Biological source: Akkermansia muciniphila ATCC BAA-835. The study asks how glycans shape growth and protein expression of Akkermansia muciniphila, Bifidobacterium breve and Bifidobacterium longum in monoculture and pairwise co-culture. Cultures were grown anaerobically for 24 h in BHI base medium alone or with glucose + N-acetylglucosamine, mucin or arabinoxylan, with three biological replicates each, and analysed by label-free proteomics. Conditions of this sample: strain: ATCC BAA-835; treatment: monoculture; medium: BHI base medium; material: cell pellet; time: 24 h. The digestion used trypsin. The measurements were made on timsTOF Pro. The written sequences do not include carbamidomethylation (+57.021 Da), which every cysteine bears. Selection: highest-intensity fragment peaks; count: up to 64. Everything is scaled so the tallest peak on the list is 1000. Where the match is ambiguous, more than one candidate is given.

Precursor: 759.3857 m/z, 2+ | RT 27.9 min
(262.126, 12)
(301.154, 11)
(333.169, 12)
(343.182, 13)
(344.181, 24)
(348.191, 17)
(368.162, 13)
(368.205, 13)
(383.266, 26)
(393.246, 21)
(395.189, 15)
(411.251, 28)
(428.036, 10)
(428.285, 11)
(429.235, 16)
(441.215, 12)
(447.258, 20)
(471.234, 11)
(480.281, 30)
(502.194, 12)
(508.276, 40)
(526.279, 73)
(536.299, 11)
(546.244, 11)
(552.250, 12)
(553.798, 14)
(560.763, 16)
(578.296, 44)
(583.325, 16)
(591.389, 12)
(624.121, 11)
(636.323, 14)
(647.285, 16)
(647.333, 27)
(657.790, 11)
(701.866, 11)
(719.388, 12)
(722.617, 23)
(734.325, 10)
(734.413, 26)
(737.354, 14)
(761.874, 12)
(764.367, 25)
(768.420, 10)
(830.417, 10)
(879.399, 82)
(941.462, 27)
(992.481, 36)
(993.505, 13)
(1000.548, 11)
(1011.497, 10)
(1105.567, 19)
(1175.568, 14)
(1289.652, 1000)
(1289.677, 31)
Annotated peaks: y3 (348.191) | b4-H2O (395.189) | internal-SLID (429.235) | y4 (447.258) | b5-H2O (508.276) | b5 (526.279) | y5 (578.296) | y11-H2O^2 (636.323) | y12^2 (701.866) | y6 (764.367) | y7 (879.399) | y8 (992.481) | y9 (1105.567) | y10-NH3 (1175.568) | y11 (1289.652)
Assignment: DLPSLIDWMVSNK, confident
Modified residues: none | Calculated monoisotopic mass: 1516.7596 Da | Mass error: -1.8 ppm | Cleavages seen: 9 of 12 | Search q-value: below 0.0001 | Order not fixed by the main ion series: P3-S4, S11-K13